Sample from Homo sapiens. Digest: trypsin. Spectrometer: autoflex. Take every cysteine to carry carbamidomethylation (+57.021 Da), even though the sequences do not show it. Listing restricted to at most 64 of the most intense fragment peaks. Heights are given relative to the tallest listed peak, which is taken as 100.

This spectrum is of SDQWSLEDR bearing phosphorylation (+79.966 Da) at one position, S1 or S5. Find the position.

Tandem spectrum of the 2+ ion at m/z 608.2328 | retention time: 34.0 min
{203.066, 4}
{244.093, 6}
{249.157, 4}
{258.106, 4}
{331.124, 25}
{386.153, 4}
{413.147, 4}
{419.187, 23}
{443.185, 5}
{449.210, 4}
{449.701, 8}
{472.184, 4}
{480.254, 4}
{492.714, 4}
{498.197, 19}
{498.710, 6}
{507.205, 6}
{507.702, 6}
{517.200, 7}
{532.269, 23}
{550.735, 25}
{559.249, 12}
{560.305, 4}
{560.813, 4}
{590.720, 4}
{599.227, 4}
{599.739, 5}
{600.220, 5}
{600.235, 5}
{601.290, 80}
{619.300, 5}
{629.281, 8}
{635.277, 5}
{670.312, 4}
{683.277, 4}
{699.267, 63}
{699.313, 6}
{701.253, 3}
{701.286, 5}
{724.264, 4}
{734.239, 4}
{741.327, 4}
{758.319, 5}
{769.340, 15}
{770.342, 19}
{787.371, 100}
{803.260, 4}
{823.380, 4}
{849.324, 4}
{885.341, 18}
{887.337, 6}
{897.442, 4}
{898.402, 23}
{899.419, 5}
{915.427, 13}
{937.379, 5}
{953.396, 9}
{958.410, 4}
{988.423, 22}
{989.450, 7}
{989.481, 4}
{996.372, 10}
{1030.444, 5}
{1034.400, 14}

When tested against b3 at 331.124, y5 at 699.267 and y6 at 885.341, the placement at S5 holds and the placement at S1 does not. site: S5 | peptide: SDQWS(ph)LEDR.

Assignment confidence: confident, 99%
Interpreted peaks: 419.187 y3, 532.269 y4, 699.267 y5, 885.341 y6, 443.185 y6²⁺, 507.205 y7²⁺, 203.066 b2, 331.124 b3, 517.200 b4, 601.290 y5-H3PO4, 787.371 y6-H3PO4, 915.427 y7-H3PO4, 996.372 y7-NH3, 498.197 y7-H2O²⁺, 1030.444 y8-H3PO4, 699.313 b6-H3PO4, 559.249 p-H3PO4²⁺, 599.227 p-H2O²⁺, 244.093 internal DQ, 507.702 y7²⁺ 13C